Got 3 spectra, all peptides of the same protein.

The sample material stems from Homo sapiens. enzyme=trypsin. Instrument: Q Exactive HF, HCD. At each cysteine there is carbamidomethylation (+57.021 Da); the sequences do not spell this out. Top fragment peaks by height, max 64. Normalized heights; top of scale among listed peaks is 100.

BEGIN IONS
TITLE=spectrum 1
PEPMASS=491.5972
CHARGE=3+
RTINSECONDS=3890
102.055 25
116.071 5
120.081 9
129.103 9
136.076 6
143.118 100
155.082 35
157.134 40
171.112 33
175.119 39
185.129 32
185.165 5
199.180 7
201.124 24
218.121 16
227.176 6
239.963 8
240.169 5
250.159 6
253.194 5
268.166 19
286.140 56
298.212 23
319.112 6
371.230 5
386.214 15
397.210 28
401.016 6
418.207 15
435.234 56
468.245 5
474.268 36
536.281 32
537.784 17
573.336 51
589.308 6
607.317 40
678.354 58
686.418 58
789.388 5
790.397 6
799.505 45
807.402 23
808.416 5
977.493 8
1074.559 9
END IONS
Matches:
1. AVDIPGLEAATPYR, 99%
Fragment ions: a2 (143.118) | y6 (678.354) | b3 (286.140) | y3 (435.234) | y5 (607.317) | y1 (175.119) | internal PG (155.082) | b2 (171.112) | y4 (536.281) | internal PGLE (397.210) | immonium E (102.055) | y7 (807.402) | internal IPG (268.166) | y10²⁺ (537.784) | y3²⁺ (218.121) | y3-NH3 (418.207) | y10 (1074.559) | y9 (977.493) | immonium Y (136.076) | y5-H2O (589.308) | internal PGLEA (468.245) | y7-H2O (789.388)
Looks chimeric with: ALILVGLER/2 at m/z 492.32, with b2 (185.129) | b3 (298.212) | y4 (474.268) | y5 (573.336) | y6 (686.418) | y7 (799.505)

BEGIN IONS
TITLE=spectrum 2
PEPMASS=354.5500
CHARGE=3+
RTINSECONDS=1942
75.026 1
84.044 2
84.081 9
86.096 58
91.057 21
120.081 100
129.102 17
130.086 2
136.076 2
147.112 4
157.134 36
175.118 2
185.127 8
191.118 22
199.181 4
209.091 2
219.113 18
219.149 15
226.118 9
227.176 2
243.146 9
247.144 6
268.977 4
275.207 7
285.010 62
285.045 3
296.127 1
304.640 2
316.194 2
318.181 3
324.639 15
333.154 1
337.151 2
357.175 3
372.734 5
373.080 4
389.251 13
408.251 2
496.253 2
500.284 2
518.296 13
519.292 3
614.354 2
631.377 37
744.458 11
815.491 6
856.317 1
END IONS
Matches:
1. VFAILENKK, 99%
Fragment ions: immonium F (120.081) | immonium L/I (86.096) | y5 (631.377) | internal AI-CO (157.134) | internal FA-CO (191.118) | internal FA (219.113) | y1-H2O (129.102) | a2 (219.149) | y4 (518.296) | y3 (389.251) | y6 (744.458) | internal NK (243.146) | immonium K-NH3 (84.081) | internal AI (185.127) | y2 (275.207) | y7 (815.491) | b2 (247.144) | y6²⁺ (372.734) | y1 (147.112) | internal IL-CO (199.181) | internal LEN (357.175) | b3 (318.181) | y5-NH3 (614.354) | y4-H2O (500.284) | y7²⁺ (408.251) | y1-NH3 (130.086) | y5²⁺ (316.194) | immonium E-H2O (84.044) | internal IL (227.176)

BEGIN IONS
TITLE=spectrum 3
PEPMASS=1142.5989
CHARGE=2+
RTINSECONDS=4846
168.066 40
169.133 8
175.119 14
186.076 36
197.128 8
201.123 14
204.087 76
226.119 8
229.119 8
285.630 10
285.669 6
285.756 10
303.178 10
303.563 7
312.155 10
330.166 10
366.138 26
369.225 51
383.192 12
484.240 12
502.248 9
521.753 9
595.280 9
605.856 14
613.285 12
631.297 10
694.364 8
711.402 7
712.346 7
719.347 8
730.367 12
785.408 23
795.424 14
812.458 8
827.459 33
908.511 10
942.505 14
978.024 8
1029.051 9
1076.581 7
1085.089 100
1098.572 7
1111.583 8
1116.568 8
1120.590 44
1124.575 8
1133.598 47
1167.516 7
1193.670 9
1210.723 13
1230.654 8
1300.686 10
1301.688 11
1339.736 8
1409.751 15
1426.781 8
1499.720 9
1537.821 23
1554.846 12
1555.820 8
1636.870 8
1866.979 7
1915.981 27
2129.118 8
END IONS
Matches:
1. DLTATEVQSETALLTWRPPR, 99%
Fragment ions: y19²⁺ (1085.089) | y3 (369.225) | precursor-H2O²⁺ (1133.598) | y14²⁺ (827.459) | b17 (1915.981) | y13-NH3 (1537.821) | y12-NH3 (1409.751) | y1 (175.119) | y16²⁺ (942.505) | a2 (201.123) | y6-NH3 (795.424) | y10²⁺ (605.856) | y10 (1210.723) | b6-H2O (613.285) | b4-H2O (383.192) | b5-H2O (484.240) | y13 (1554.846) | b7 (730.367) | y7-NH3 (908.511) | b3 (330.166) | b3-H2O (312.155) | b6 (631.297) | b5 (502.248) | y10-NH3 (1193.670) | y12 (1426.781) | y6 (812.458) | y14-NH3 (1636.870) | y17²⁺ (978.024) | y11 (1339.736) | b2 (229.119) | y19-NH3²⁺ (1076.581) | y5 (711.402) | b7-H2O (712.346) | y16-NH3 (1866.979)

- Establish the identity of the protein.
  Tenascin (TNC, P24821).